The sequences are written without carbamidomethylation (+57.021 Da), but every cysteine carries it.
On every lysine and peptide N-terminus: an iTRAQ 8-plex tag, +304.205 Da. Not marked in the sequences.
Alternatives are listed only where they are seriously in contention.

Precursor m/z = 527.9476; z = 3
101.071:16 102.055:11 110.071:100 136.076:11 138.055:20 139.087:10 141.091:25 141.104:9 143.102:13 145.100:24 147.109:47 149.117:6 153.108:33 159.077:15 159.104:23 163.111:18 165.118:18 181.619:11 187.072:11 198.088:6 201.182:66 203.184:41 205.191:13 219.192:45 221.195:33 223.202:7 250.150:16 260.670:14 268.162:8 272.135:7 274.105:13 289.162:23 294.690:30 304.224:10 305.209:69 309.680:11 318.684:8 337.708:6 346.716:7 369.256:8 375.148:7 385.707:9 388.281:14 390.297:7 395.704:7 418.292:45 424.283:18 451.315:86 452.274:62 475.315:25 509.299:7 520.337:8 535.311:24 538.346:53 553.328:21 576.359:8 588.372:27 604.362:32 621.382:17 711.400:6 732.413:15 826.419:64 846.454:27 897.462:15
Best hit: FTTGDAM[+15.9949]SK
Confidence: 0.99
Mods: oxidation on M7 | Elemental formula: C54[13C]14H112N16[15N]2O22S | Precursor error: -7.6 ppm | Matched intensity: 32% | Backbone bonds with an ion: 7 of 8 | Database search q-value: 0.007 | Precursor neutral mass: 1580.821 Da
Assignments: y1 (451.315) | y2 (538.346) | b1 (452.274) | b2 (553.328) | b4 (711.400) | b5 (826.419) | b6 (897.462) | y2-18 (520.337) | y2-18(2+) (260.670) | y3-64 (621.382) | b2-18 (535.311) | a1 (424.283) | internal-TTGD (375.148) | cleaved tag (305.209)

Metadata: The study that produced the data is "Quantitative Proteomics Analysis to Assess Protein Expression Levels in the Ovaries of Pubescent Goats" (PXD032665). Organism of origin: Capra hircus. The sample: strain: Anhui white goat; material: ovary; itraq mix: prepubertal and pubertal ovaries. Cleaved with trypsin. Spectra were acquired on Q Exactive HF.